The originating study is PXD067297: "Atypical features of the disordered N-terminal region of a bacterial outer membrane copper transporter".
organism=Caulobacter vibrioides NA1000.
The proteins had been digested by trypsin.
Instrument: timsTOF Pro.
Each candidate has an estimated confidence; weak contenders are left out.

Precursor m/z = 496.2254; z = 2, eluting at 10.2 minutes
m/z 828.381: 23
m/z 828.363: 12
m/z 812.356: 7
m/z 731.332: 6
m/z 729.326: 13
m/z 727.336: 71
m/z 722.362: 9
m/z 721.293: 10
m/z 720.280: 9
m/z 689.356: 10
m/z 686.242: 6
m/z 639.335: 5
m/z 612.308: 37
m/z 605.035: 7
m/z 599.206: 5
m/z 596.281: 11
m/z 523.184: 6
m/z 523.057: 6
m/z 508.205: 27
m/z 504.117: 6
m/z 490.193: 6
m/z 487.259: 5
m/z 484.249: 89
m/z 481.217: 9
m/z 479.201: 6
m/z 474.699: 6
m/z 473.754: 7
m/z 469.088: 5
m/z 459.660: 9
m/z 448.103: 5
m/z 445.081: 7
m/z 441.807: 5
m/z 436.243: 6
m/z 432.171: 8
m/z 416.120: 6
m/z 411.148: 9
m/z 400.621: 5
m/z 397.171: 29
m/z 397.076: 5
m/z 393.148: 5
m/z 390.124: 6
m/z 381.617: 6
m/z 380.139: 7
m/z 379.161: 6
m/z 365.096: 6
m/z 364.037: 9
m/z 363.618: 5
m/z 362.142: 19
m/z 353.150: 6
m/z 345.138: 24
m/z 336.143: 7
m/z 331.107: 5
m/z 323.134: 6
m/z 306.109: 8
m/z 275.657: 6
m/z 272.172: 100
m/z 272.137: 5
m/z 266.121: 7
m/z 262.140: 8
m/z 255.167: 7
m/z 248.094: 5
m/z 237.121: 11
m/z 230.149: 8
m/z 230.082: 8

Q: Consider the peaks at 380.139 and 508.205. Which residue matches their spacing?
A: They sit 128.066 apart, and that matches glutamine (Q) (residue mass 128.059).

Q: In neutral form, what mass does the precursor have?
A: Evaluating 2 × (m/z − 1.00728) gives 990.436 Da.

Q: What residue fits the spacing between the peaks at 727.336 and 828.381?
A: The gap equals 101.045 and corresponds to threonine (T), which has a residue mass of 101.048.

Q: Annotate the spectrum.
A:
272.172  y2 +PR
484.249  y4 +PD
612.308  y5 +Q
727.336  y6 +D
828.381  y7 +T
380.139  b3 +YTD
508.205  b4 +Q
720.280  b6 +PD
490.193  b4-H2O
237.121  a2
345.138  internal TDQ

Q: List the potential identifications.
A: YTDQPDPR (99%)

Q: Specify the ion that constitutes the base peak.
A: That peak, m/z 272.172, is y2: the last 2 residues (PR), charge 1+.

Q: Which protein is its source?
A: TonB-dependent receptor (CCNA_00615, A0A0H3C5V2), residues 888 to 895.

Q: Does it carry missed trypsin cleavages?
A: There are none.